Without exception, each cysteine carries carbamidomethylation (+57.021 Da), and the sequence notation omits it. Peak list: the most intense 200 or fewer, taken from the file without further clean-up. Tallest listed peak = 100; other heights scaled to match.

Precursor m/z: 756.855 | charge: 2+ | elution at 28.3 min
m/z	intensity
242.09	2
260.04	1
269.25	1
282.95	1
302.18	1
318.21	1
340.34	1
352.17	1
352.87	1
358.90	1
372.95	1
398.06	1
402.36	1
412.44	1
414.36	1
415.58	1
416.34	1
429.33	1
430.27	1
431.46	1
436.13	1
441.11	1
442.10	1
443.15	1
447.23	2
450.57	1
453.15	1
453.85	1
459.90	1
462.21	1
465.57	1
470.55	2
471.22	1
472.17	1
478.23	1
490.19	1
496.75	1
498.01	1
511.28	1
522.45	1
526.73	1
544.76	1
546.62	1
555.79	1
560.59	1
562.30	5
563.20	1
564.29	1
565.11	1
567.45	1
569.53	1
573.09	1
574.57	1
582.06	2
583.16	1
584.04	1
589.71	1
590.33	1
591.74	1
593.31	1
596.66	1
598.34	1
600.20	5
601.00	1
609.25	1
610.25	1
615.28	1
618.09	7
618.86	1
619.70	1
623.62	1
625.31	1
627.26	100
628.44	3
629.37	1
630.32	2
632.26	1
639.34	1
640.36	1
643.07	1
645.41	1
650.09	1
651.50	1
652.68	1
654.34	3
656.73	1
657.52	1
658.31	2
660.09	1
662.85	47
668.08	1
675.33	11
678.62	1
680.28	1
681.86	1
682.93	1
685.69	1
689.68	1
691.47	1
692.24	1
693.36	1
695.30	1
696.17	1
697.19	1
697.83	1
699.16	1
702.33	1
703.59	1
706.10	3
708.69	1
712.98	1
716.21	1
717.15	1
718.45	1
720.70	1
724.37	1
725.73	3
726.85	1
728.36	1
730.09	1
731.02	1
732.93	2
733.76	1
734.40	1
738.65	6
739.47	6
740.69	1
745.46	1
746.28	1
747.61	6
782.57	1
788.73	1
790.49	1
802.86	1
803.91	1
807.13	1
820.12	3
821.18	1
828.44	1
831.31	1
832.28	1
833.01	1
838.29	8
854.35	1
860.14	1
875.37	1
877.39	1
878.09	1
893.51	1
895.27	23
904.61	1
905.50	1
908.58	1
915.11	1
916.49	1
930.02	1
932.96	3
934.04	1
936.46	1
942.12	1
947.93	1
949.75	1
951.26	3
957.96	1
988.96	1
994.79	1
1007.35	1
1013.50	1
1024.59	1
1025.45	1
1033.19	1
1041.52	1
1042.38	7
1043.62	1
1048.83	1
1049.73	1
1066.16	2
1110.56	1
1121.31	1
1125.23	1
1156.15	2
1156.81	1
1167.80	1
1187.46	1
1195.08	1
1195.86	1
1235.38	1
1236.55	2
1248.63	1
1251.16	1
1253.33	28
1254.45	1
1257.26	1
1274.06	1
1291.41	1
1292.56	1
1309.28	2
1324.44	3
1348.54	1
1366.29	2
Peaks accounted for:
562.30 y5
895.27 y8 +GYL
1042.38 y9 +F
1253.33 y11 +PN
627.26 y11++
1324.44 y12 +A
662.85 y12++
706.10 y13++ +S
618.09 b6
951.26 b9 +GYL
1066.16 b10 +D
1366.29 b13 +ENG
1236.55 y11-NH3
600.20 b6-H2O
675.33 y6 or b7
747.61 parent-H2O++
563.20 y5 isotope
1254.45 y11 isotope
Candidates:
- TSAPNFGYLDENGK (prob. 0.99)
Mods: none; Formula: C66H97N17O24; Monoisotopic mass: 1511.6892 Da; Cleavages seen: 8 of 13; Organism: Akkermansia muciniphila; Stretches of unproven order: P4-N5, G7-L9, E11-G13

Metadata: Species: Akkermansia muciniphila ATCC BAA-835. The study asks whether Akkermansia muciniphila can grow on human milk and degrade human milk oligosaccharides using its mucin-degrading enzymes. Label-free proteomics compared cells grown in basal medium with purified mucin (15 h) against cells grown with 10% human milk (48 h), with 4 biological replicates each and each gel lane cut into three slices. Sample conditions: strain: Muc T (ATCC BAA-835); material: cells; genotype: wild type; medium: basal medium with 0.5% purified mucin; time: 15 h. The digesting enzyme was trypsin. The peptide ions were fragmented by CID; the mass spectrometer was LTQ Orbitrap. Low-resolution MS/MS; allow 0.5 m/z on fragment masses.